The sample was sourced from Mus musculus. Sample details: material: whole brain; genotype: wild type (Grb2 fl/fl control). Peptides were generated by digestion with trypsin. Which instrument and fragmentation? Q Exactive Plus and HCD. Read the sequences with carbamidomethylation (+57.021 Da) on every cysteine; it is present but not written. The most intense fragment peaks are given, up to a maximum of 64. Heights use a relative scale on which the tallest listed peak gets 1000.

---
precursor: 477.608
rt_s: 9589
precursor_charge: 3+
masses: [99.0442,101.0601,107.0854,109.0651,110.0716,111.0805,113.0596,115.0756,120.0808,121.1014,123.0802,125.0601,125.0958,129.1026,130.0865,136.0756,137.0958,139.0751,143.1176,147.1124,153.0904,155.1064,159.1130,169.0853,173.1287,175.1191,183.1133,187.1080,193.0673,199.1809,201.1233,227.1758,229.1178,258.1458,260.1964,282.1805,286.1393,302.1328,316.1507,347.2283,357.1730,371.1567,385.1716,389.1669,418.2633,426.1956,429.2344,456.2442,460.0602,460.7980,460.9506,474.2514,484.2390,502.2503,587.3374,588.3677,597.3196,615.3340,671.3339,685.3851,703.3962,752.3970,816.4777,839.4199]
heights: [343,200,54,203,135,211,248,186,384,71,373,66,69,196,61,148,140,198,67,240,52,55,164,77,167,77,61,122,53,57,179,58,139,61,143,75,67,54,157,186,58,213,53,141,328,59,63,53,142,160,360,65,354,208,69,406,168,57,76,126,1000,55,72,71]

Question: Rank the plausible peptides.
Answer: ISVSDLIN(deam)GIASLK
P(correct): 99%

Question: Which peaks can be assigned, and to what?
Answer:
129.1026  y1-H2O
130.0865  y1-NH3
147.1124  y1
173.1287  a2
183.1133  b2-H2O
201.1233  b2
260.1964  y2
282.1805  b3-H2O
286.1393  IN(deam)G internal
302.1328  VSD internal
316.1507  SDL internal
347.2283  y3
357.1730  N(deam)GIA internal
389.1669  SVSD internal
418.2633  y4
429.2344  SDLI internal
474.2514  a5
484.2390  b5-H2O
502.2503  b5
587.3374  a6
588.3677  y6
597.3196  b6-H2O
615.3340  b6
685.3851  y7-H2O
703.3962  y7
816.4777  y8

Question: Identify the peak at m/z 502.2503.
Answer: The signal at m/z 502.2503 corresponds to b5, namely the first 5 residues (ISVSD), charge 1+.

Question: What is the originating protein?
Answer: Leukocyte surface antigen CD47 (Cd47, Q61735), residues 86 to 99.

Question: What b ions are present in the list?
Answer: b2, b5 and b6.